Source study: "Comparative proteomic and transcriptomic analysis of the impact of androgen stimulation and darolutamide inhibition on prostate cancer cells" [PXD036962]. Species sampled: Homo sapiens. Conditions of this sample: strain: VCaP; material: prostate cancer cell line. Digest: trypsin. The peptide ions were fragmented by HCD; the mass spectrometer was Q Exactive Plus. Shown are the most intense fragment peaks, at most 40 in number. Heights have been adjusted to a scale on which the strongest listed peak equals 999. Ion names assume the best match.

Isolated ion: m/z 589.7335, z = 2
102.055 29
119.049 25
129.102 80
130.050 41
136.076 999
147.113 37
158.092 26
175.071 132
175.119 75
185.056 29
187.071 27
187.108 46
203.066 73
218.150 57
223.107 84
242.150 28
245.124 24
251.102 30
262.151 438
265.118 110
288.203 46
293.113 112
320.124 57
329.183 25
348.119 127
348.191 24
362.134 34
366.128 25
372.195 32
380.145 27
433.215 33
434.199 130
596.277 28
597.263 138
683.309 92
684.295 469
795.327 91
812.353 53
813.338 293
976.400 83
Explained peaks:
175.119,y1 +R
262.151,y2 +S
434.199,y4 +GN(deam)
597.263,y5 +Y
684.295,y6 +S
813.338,y7 +E
976.400,y8 +Y
203.066,b2 +DS
366.128,b3 +Y
158.092,y1-NH3
245.124,y2-NH3
795.327,y7-H2O
185.056,b2-H2O
348.119,b3-H2O
175.071,a2
223.107,int(SY-CO)
251.102,int(SY)
265.118,int(YE-CO)
293.113,int(YE)
362.134,int(SYE-H2O)
380.145,int(SYE)
102.055,imm E
136.076,imm Y
Top candidate: DSYESYGN(deam)SR
Chance of being right: 0.99
Modifications: deamidation on N8; Monoisotopic mass: 1177.4524 Da; Precursor error: +0.1 ppm; Intensity explained: 83%; Cleavages seen: 7 of 9; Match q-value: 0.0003; Precursor neutral mass: 1177.452 Da; Stretches of unproven order: D1-S2, G7-N8